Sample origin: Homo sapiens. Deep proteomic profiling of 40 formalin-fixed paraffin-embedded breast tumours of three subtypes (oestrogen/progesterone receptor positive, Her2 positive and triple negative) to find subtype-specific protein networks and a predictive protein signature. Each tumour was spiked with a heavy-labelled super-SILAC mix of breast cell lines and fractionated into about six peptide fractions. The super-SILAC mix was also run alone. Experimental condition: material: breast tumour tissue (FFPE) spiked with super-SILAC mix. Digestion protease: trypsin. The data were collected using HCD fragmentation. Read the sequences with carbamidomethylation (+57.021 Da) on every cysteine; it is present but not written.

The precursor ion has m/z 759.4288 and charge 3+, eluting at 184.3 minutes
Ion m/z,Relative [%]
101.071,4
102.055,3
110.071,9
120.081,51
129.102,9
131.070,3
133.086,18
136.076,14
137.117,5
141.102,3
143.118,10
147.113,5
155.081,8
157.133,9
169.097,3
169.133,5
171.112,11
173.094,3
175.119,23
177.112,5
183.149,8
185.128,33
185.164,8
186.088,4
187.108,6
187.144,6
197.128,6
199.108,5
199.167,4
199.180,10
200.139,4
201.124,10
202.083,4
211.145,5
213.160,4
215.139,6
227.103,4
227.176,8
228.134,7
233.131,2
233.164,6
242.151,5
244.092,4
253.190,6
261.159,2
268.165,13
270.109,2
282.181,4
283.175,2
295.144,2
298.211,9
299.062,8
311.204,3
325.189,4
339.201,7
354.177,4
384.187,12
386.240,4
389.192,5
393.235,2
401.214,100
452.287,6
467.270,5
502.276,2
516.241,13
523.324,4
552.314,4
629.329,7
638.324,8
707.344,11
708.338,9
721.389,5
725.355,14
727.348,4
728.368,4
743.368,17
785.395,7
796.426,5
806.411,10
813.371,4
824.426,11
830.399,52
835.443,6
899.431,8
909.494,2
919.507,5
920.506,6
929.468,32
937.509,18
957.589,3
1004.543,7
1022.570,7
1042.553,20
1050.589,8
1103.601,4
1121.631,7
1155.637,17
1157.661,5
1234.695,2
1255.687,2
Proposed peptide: IAIPGLAGAGNSVLLVSNLN(+0.98)PER
Est. probability: 99%
Modified residues: deamidation on N20
Theoretical neutral mass: 2275.2536 Da
Intensity explained: 58%
Cleavages seen: 13 of 22
Source protein: Polypyrimidine tract-binding protein 1 (PTBP1, P26599)
Location: 352-374
Peak assignments: y1 175.119; y3 401.214; y4 516.241; y5 629.329; y6 743.368; y7 830.399; y8 929.468; y9 1042.553; y10 1155.637; b2 185.128; b3 298.211; b5 452.287; b12 1022.570; b13 1121.631; y3-NH3 384.187; y6-H2O 725.355; y7-NH3 813.371; b12-H2O 1004.543; a2 157.133; GL-CO internal 143.118; PG internal 155.081; SV-H2O internal 169.097; GL internal 171.112; IP-CO internal 183.149; VL-CO internal 185.164; GAG internal 186.088; SV internal 187.108; PE-CO internal 199.108; LL-CO internal 199.180; NL-CO internal 200.139; NS internal 202.083; IP internal 211.145; VL internal 213.160; PE internal 227.103; LL internal 227.176; NL internal 228.134; GLA internal 242.151; IPG internal 268.165; AIP internal 282.181; AIPG internal 339.201; E immonium 102.055